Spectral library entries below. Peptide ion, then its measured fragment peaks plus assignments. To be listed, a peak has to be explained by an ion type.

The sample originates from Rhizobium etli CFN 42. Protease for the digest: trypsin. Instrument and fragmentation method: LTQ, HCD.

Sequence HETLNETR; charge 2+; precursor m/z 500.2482
110.072;66 immonium H, 112.088;1 immonium R-NH3, 158.093;3 y1-NH3, 175.120;12 y1, 239.115;26 a2, 244.094;1 NE internal
249.100;17 b2-H2O, 259.142;2 y2-NH3, 267.110;57 b2, 276.168;31 y2, 350.148;1 b3-H2O, 368.158;6 b3
405.212;2 y3, 458.228;1 ETLN internal, 463.234;1 b4-H2O, 481.243;2 b4, 491.244;19 precursor-H2O 2+, 502.229;2 y4-NH3
519.255;8 y4, 595.287;3 b5, 632.339;14 y5, 696.335;2 a6, 706.319;2 b6-H2O, 715.377;7 y6-H2O
724.330;9 b6, 733.387;100 y6, 807.371;1 b7-H2O, 825.385;2 b7, 844.420;10 y7-H2O, 862.430;87 y7
Assignment confidence: very high, 99%

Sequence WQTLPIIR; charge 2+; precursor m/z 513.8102
159.093;75 immonium W, 175.120;58 y1, 288.204;29 y2, 298.120;26 b2-NH3, 315.147;16 b2, 411.766;9 y7-H2O 2+
498.343;39 y4, 611.426;14 y5, 712.475;100 y6, 739.421;54 b6, 823.507;52 y7-NH3, 840.534;23 y7
Assignment confidence: very high, 99%

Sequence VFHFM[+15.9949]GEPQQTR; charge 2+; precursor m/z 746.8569
110.072;41 immonium H, 120.081;10 immonium F, 175.120;41 y1, 219.150;9 a2, 257.141;12 FH-CO internal, 276.167;5 y2
285.136;40 FH internal, 366.194;5 b3-H2O, 384.205;75 b3, 404.228;4 y3, 503.279;15 a4, 531.274;14 b4
591.789;35 y10-CH4SO 2+, 614.782;5 y10-H2O 2+, 623.788;100 y10 2+, 629.340;76 y5, 665.324;5 y11-CH4SO 2+, 678.309;5 b5
697.323;16 y11 2+, 714.854;34 precursor-CH4SO 2+, 737.859;12 precursor-H2O 2+, 798.382;4 y7-NH3, 815.403;51 y7, 864.374;16 b7
898.441;49 y8-CH4SO, 962.443;38 y8, 1045.508;73 y9-CH4SO, 1109.508;68 y9, 1182.571;4 y10-CH4SO, 1246.573;6 y10
Assignment confidence: very high, 99%

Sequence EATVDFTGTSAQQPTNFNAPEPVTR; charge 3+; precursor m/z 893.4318
120.082;5 immonium F, 173.093;5 a2, 175.120;10 y1, 183.077;5 b2-H2O, 199.109;6 PT internal, 201.088;7 b2
227.103;5 PE internal, 257.126;6 QQ internal, 262.120;5 NF internal, 276.168;10 y2, 284.125;18 b3-H2O, 295.142;5 PTN-H2O internal
302.136;11 b3, 313.152;7 PTN internal, 316.151;10 TVD internal, 349.698;5 y6 2+, 383.195;13 b4-H2O, 455.264;5 y4-NH3
460.222;5 PTNF internal, 472.290;48 y4, 498.222;12 b5-H2O, 516.233;6 b5, 574.268;7 PTNFN internal, 601.332;5 y5
645.299;19 PTNFNA internal, 671.845;13 y12 2+, 698.386;100 y6, 726.869;8 y13-H2O 2+, 746.340;8 b7-H2O, 769.424;36 y7
866.449;5 y8-NH3, 883.468;48 y8, 904.409;5 b9-H2O, 991.445;5 b10-H2O, 1030.537;30 y9, 1144.580;18 y10
1245.629;10 y11, 1324.671;10 y12-H2O, 1325.661;22 y12-NH3, 1342.682;78 y12, 1453.719;5 y13-NH3, 1470.745;5 y13
1471.745;6 y13 isotope
Assignment confidence: very high, 99%

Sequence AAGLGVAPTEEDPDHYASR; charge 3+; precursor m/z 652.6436
115.087;10 a2, 143.082;12 b2, 175.120;14 y1, 200.104;37 b3, 228.135;10 GLG internal, 285.193;22 a4
299.173;6 AGLG internal, 313.189;6 b4, 333.190;8 y3, 342.215;8 a5, 370.211;7 b5, 423.201;11 y7 2+
441.285;9 a6, 457.194;6 PTEE internal, 469.279;6 b6, 496.254;8 y4, 572.222;18 PTEED internal, 609.757;7 y10 2+
633.313;18 y5, 660.282;15 y11 2+, 699.804;9 y12-H2O 2+, 708.808;100 y12 2+, 744.327;53 y13 2+, 822.373;20 y15 2+
845.394;55 y7, 960.415;16 y8, 1089.464;14 y9, 1218.509;14 y10, 1319.557;11 y11, 1416.608;21 y12
Assignment confidence: very high, 99%